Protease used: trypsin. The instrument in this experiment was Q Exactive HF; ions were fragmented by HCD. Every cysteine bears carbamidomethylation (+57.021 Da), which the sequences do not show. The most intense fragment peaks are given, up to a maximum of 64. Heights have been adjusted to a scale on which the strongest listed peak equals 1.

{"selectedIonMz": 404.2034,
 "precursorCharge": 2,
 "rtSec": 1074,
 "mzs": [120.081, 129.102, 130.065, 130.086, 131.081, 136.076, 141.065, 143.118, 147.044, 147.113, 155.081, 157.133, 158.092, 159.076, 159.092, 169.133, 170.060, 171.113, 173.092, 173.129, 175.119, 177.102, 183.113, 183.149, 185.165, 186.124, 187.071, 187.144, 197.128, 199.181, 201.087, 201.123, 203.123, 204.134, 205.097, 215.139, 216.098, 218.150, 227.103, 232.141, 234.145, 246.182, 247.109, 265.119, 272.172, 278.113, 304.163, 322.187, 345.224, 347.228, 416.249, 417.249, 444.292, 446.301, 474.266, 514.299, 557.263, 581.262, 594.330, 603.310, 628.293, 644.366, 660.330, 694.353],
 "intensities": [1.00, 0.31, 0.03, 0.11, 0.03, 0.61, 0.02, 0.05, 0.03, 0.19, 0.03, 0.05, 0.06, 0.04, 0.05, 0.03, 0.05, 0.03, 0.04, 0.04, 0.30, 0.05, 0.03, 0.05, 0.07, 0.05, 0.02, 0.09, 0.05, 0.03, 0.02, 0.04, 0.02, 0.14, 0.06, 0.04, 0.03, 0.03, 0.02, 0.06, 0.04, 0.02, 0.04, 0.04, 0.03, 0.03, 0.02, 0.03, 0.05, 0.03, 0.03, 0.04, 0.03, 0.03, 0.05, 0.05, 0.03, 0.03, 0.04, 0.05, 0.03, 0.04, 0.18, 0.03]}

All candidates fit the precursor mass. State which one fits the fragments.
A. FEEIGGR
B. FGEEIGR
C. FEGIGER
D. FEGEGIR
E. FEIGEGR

Candidate B: FGEEIGR. Matched b and y ions stand at 3 for A, 7 for B, 4 for C, 4 for D and 3 for E.

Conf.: 99%
Explained peaks:
* 120.081 = imm. F
* 158.092 = y1-NH3
* 175.119 = y1
* 177.102 = a2
* 205.097 = b2
* 232.141 = y2
* 345.224 = y3
* 474.266 = y4
* 603.310 = y5
* 660.330 = y6